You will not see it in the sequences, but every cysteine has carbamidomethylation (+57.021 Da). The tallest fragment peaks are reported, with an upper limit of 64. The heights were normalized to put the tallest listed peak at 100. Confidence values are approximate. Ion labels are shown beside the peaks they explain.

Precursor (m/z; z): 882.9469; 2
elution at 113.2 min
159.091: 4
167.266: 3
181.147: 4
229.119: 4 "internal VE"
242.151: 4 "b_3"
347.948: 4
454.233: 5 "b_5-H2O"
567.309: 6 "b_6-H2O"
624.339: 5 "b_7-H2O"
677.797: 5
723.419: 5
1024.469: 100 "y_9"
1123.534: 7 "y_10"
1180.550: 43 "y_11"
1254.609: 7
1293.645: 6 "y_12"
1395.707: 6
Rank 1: AAVETLGVPCFLGGMSR
Probability correct: 90%
Modifications: only the fixed ones; Calculated mass: 1763.8699 Da; Explained intensity: 83%; Bond coverage: 5 of 16; Source protein: 2-hydroxyacyl-CoA lyase 2 (Ilvbl, Q8BU33); Residues: 306-322; Protein's organism: Mus musculus; Precursor neutral mass: 1763.879 Da; Residues whose order the peaks leave open: A1-V3, E4-T5, P9-R17

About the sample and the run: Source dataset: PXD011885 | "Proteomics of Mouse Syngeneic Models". Derived from Mus musculus. Protease: trypsin. Fragmentation: HCD; instrument: Q Exactive.